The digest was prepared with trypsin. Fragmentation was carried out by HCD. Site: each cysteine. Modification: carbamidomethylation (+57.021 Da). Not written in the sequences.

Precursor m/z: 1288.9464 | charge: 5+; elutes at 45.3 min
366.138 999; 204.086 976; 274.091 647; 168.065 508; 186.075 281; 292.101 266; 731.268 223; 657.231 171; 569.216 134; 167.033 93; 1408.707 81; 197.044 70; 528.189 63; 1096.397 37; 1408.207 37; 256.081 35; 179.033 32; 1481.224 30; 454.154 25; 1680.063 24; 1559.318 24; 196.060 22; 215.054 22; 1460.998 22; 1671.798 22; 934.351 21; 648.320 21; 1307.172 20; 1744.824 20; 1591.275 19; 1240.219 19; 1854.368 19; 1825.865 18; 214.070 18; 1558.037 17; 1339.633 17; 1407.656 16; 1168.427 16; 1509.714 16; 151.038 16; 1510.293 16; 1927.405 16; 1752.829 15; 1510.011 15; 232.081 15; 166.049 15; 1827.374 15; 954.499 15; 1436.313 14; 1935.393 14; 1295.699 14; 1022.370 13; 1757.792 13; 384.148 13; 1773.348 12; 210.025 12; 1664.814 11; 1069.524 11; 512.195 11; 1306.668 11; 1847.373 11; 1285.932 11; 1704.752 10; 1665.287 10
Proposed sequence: unassigned
Neutral mass: 6439.696 Da